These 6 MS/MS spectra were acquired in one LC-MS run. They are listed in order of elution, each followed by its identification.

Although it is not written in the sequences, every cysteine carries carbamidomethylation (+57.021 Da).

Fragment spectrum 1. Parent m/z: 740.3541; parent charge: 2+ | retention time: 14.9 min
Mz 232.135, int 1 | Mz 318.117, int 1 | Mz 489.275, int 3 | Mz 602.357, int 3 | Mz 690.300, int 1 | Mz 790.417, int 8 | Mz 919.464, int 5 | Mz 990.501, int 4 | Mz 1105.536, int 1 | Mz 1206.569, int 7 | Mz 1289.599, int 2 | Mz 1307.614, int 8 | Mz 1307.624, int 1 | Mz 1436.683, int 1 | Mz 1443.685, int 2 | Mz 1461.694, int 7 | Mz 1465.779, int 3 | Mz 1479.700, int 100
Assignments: 489.275 is y4, 602.357 is y5, 790.417 is y7, 919.464 is y8, 990.501 is y9, 1105.536 is y10, 1206.569 is y11, 1307.624 is y12, 690.300 is b7, 1289.599 is y12-H2O, 1479.700 is precursor
Rank 1: ATTTDAEGMIKEGR (prob. 99%)
PTMs: none; Matched intensity: 85%

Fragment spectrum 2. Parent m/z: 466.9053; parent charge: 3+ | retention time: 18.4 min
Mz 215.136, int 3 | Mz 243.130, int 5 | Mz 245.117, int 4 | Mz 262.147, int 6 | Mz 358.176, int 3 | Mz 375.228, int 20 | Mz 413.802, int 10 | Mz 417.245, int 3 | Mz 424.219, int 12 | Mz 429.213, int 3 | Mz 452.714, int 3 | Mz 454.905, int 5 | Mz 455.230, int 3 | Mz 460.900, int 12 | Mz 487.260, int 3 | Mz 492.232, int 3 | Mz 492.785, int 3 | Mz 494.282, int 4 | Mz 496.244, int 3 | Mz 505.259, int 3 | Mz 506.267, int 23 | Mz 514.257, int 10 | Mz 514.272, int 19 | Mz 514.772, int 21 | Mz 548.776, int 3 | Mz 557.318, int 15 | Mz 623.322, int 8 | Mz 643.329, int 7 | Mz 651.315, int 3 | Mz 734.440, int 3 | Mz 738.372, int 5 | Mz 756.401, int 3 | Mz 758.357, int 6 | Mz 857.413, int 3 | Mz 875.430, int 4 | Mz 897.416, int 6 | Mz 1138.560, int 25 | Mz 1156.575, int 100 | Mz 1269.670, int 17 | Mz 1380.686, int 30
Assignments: 262.147 is y2, 375.228 is y3, 506.267 is y4, 643.329 is y5, 758.357 is y6, 514.272 is y8++, 1156.575 is y9, 1269.670 is y10, 243.130 is b2, 756.401 is b6, 897.416 is y7-NH3, 505.259 is y8-H2O++, 1138.560 is y9-H2O, 738.372 is b6-H2O, 875.430 is b7-H2O, 215.136 is a2, 460.900 is precursor-H2O+++, 514.257 is internal-EIRD, 514.772 is y8++ isotope
Rank 1: EIEIRDHMISR (prob. 99%)
PTMs: none; Matched intensity: 70%

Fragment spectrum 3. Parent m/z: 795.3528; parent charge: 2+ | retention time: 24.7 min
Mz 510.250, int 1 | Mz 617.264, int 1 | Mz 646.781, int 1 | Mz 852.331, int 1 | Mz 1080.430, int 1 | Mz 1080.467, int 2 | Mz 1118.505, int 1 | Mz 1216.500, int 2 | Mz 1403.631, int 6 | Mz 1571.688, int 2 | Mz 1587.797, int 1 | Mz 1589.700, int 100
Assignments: 510.250 is y4, 1118.505 is y9, 617.264 is y10++, 1403.631 is y12, 1080.467 is b10, 1216.500 is y10-NH3, 1589.700 is precursor
Rank 1: ADLGDHDENISFEK (prob. 90%)
PTMs: none; Matched intensity: 94%

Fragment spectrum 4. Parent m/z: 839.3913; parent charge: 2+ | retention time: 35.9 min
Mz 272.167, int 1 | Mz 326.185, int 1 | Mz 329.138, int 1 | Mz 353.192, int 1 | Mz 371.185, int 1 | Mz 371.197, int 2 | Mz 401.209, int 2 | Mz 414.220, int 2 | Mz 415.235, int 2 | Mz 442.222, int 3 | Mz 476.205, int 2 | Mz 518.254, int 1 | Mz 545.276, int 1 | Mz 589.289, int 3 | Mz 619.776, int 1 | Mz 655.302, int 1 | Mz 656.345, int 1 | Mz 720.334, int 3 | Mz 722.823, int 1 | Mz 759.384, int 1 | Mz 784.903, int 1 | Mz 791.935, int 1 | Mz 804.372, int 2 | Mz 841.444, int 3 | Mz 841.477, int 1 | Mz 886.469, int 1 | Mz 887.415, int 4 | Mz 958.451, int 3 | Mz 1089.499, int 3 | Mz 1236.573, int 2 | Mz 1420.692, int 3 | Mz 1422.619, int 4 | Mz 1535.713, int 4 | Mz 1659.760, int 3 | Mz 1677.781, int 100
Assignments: 272.167 is y2, 401.209 is y3, 887.415 is y7, 958.451 is y8, 1089.499 is y9, 1236.573 is y10, 1422.619 is y12, 1535.713 is y13, 371.197 is b4, 442.222 is b5, 589.289 is b6, 720.334 is b7, 1677.781 is precursor
Rank 1: AALDAFMAENDKEPR (prob. 99%)
PTMs: none; Matched intensity: 80%

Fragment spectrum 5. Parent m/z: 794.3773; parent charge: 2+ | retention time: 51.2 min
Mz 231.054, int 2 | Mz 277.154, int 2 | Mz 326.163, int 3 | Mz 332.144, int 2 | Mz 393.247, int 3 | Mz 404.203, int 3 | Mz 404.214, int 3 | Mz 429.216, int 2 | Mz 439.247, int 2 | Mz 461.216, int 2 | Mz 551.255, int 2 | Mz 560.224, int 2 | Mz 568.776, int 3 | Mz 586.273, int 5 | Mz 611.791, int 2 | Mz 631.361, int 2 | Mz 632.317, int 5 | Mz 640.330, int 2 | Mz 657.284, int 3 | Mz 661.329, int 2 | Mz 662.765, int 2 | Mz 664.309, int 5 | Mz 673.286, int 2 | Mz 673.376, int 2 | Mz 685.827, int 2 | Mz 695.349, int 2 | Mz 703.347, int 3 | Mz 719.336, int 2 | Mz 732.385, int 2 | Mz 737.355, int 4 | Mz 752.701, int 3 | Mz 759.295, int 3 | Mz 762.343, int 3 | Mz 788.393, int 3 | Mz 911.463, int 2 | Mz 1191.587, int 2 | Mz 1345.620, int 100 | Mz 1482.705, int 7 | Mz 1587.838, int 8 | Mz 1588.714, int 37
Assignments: 404.214 is y4, 632.317 is y6, 1345.620 is y12, 439.247 is b4, 664.309 is y12-H2O++
Rank 1: ELPVECEVLDAEGK (prob. 85%)
PTMs: only the fixed ones; Matched intensity: 46%

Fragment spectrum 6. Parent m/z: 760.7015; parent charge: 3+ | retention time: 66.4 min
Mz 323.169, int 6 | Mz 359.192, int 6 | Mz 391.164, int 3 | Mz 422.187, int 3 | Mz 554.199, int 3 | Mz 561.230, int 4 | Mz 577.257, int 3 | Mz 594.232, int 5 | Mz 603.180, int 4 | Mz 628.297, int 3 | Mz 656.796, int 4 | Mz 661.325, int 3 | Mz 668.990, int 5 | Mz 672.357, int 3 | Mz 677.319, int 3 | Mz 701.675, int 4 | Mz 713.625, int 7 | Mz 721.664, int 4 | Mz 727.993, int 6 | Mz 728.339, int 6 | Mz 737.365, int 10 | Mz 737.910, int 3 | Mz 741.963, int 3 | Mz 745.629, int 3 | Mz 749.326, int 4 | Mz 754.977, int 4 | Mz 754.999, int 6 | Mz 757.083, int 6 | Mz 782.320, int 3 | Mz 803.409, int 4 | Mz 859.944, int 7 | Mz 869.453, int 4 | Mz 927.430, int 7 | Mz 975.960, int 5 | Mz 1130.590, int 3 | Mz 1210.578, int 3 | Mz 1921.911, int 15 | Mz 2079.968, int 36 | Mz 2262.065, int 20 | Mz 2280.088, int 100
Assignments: 672.357 is y6, 803.409 is y7, 737.365 is y14++, 1921.911 is y17, 2079.968 is y19, 359.192 is b4, 2280.088 is precursor
Rank 1: VTGTWDFGADDALKMPEGTLR (prob. 90%)
PTMs: none; Matched intensity: 53%

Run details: Proteolytic enzyme: trypsin.